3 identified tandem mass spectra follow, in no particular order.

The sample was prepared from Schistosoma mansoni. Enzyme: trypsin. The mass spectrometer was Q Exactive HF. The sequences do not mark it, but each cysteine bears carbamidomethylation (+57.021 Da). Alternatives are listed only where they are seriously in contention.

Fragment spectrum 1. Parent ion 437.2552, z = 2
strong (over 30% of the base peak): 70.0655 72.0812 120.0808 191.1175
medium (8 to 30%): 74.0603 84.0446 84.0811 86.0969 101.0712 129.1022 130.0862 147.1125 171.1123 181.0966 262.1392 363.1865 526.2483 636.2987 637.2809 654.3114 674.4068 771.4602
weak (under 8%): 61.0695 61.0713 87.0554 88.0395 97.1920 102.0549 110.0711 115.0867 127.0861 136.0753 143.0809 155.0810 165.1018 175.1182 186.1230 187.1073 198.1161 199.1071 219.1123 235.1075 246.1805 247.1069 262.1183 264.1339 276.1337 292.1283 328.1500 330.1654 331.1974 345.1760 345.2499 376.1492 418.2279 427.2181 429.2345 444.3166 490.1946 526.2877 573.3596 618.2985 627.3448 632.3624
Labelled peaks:
  70.0655 Imm-P
  72.0812 Imm-V
  74.0603 a1
  84.0446 Imm-E-H2O
  84.0811 Imm-K-NH3
  102.0549 Imm-E
  129.1022 y1-H2O
  130.0862 y1-NH3
  147.1125 y1
  171.1123 a2
  181.0966 b2-H2O
  199.1071 b2
  246.1805 y2
  328.1500 internal PTE
  330.1654 internal TEV
  345.2499 y3
  427.2181 internal PTEV
  429.2345 internal TEVV
  444.3166 y4
  526.2877 internal PTEVV
  573.3596 y5
  674.4068 y6
  771.4602 y7
Sequence: TPTEVVVK isolated at M+1 (0.90); AAVTLSPSK (0.05)
The fragments do not clearly separate these candidates.
Backbone bonds with an ion: 7 of 7; Order taken from the database: none

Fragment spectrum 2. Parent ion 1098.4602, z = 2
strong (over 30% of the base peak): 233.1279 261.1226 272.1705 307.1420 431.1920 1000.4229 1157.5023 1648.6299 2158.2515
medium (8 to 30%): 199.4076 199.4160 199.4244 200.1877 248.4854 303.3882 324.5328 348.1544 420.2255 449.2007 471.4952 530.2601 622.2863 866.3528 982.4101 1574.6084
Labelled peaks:
  233.1279 a2
  261.1226 b2
  307.1420 y2
  348.1544 b3
  420.2255 y3
  431.1920 b4-H2O
  449.2007 b4
  530.2601 b5-H2O
  622.2863 y5
  866.3528 y7
  1157.5023 y9
  1574.6084 b13
  1648.6299 y13
Sequence: PYSTVTDCDKYEDSDLCK (0.99)
Precursor mass error: +1.1 ppm; Backbone bonds with an ion: 9 of 17; Organism: Schistosoma mansoni; Order taken from the database: P1-Y2, T6-D9, K10-Y11, E12-D13, S14-D15, C17-K18

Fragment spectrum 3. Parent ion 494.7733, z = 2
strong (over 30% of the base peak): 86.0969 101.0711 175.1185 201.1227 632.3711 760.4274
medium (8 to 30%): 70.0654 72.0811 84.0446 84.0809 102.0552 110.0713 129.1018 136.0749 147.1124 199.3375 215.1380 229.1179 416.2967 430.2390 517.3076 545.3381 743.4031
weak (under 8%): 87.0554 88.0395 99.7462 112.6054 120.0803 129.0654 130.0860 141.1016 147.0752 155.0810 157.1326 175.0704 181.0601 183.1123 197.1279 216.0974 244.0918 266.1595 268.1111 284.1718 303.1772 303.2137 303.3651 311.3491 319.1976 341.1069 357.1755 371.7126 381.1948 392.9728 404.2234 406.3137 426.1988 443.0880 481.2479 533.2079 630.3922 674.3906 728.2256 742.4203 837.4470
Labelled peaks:
  84.0446 Imm-E-H2O
  84.0809 Imm-K-NH3
  86.0969 Imm-L/I
  88.0395 a1
  101.0711 Imm-Q
  102.0552 Imm-E
  175.1185 y1
  201.1227 a2
  216.0974 internal QS
  229.1179 b2
  303.2137 y2
  357.1755 b3
  371.7126 y6-H2O²⁺
  416.2967 y3
  426.1988 b4-H2O
  545.3381 y4
  632.3711 y5
  742.4203 y6-H2O
  743.4031 y6-NH3
  760.4274 y6
Sequence: DIQSELKR (0.99)
Precursor mass error: -2.9 ppm; Backbone bonds with an ion: 6 of 7; Organism: Schistosoma mansoni; Order taken from the database: D1-I2